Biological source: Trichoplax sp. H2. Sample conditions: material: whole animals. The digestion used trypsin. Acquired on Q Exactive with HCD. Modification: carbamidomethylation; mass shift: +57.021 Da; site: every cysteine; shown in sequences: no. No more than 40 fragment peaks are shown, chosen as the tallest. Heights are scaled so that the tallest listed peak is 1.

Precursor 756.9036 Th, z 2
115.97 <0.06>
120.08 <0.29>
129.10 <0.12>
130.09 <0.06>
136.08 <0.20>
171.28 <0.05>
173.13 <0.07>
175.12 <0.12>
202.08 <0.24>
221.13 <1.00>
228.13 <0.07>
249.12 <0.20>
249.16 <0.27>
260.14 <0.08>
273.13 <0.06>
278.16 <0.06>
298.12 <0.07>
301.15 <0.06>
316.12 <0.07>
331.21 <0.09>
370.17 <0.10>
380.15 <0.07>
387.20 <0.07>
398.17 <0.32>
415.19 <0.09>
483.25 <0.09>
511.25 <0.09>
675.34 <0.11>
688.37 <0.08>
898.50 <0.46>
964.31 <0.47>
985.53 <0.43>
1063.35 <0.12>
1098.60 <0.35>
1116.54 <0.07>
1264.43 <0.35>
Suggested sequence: GGSNVLSPLEVQNAK
Certainty: 90%
Calculated monoisotopic mass: 1511.7944 Da; Precursor error: -1.1 ppm; Intensity explained: 33%; Bond coverage: 6 of 14; Source protein: S1 motif domain-containing protein (TRIADDRAFT_61471, B3SB29); Order taken from the database: G1-S3, P8-L9, E10-K15
Peak identities: y1-H2O+ at 129.10, y1-NH3+ at 130.09, b3+ at 202.08, b4-H2O+ at 298.12, internal SNV at 301.15, b4+ at 316.12, a5+ at 387.20, b5-NH3+ at 398.17, b5+ at 415.19, b6-NH3+ at 511.25, y6+ at 688.37, y8+ at 898.50, y9+ at 985.53